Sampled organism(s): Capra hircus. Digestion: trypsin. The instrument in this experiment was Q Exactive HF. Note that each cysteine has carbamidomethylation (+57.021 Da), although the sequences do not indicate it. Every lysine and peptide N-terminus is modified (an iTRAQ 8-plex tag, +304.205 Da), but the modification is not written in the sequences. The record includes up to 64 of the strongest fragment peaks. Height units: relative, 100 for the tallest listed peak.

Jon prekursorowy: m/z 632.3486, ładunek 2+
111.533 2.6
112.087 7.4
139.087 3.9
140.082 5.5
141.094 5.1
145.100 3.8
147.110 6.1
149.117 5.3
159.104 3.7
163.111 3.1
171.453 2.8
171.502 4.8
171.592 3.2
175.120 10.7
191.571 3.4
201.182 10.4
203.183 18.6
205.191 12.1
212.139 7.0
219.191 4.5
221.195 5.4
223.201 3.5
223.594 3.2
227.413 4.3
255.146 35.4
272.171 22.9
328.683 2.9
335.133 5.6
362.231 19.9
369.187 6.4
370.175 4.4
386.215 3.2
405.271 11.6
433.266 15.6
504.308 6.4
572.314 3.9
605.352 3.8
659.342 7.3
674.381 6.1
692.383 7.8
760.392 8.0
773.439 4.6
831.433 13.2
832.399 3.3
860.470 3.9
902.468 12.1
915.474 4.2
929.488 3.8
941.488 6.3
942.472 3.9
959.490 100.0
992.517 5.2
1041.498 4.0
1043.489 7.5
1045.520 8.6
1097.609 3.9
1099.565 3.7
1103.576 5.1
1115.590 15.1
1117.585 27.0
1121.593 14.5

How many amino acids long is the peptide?
A total of 10 residues.

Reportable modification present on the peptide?
No, none to report.

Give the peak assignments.
175.120 y(1); 272.171 y(2); 386.215 y(3); 572.314 y(5); 659.342 y(6); 760.392 y(7); 831.433 y(8); 902.468 y(9); 362.231 b(1); 433.266 b(2); 504.308 b(3); 605.352 b(4); 692.383 b(5); 992.517 b(8); 255.146 y(2)-17; 369.187 y(3)-17; 674.381 b(5)-18; 773.439 b(6)-18; 860.470 b(7)-18; 405.271 a(2); 112.087 imm. R-17

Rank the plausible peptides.
- GAATSVSNPR (very strong, 99%)

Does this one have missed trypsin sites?
None.

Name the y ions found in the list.
y1, y2, y3, y5, y6, y7, y8 and y9.

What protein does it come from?
N-acylneuraminate cytidylyltransferase (CMAS, A0A452DPA1), residues 7 to 16 (not unique: other genes encoding it, 1).